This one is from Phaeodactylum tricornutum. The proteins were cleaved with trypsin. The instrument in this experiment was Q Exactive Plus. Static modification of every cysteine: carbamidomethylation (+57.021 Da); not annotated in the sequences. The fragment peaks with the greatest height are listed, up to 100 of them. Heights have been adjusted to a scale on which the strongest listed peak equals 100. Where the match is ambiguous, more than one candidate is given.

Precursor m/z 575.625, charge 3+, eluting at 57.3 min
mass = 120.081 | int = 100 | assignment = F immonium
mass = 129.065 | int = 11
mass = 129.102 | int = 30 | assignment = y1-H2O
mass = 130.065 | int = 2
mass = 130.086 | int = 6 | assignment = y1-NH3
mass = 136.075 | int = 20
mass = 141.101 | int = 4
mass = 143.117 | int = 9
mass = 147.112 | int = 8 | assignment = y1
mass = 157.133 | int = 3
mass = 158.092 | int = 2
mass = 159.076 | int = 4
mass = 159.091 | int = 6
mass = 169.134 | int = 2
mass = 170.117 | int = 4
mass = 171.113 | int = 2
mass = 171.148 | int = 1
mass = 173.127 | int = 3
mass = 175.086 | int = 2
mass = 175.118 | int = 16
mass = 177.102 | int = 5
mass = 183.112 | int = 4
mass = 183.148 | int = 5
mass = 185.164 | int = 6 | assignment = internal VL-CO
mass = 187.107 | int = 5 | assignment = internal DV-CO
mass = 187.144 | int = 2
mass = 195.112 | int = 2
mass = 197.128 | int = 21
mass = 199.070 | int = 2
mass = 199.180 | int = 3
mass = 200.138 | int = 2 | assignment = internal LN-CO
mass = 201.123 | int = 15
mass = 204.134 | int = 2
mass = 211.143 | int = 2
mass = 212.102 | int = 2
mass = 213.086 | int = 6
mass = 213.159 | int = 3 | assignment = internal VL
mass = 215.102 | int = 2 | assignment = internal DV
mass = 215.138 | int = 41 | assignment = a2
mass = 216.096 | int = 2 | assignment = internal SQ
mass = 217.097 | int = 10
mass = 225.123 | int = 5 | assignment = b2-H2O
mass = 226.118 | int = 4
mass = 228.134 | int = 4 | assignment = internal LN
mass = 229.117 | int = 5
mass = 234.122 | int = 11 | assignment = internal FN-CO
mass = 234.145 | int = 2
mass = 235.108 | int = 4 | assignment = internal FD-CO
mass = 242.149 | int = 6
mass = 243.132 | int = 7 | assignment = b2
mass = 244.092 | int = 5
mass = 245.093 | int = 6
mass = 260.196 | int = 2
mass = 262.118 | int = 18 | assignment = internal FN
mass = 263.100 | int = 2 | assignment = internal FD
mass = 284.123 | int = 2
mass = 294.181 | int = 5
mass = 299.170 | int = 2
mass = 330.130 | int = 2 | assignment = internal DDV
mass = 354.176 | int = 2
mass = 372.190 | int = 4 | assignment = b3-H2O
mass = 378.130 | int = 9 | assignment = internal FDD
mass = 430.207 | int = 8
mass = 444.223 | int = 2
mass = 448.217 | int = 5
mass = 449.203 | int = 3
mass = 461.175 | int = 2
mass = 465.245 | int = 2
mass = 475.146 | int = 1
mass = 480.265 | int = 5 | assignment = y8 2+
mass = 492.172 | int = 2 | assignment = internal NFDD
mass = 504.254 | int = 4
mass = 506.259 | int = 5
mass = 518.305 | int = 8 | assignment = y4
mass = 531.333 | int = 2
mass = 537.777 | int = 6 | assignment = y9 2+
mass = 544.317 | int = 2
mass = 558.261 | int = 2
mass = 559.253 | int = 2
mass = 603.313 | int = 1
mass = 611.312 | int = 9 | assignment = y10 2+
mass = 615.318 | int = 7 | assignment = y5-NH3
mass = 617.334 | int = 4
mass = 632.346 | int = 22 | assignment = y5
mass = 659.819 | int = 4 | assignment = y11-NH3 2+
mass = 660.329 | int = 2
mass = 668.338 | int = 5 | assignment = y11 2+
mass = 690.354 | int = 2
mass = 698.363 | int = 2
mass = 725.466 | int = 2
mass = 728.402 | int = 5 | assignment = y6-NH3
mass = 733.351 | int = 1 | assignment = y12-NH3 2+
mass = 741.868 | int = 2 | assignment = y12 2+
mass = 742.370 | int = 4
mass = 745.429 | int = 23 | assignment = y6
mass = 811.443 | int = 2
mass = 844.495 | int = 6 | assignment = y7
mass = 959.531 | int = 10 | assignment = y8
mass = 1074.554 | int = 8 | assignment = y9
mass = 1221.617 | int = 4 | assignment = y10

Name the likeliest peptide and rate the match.
EIFNFDDVLNSQRK
Estimated confidence: firm

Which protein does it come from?
Protein translocase subunit SecA (secA, B7FNY2), residues 731 to 744.

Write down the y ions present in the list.
y1, y4, y5, y6, y7, y8, y9, y10, y11 and y12.

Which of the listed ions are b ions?
b2.

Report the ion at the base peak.
The ion observed at m/z 120.081 is F immonium. It represents the immonium ion of phenylalanine.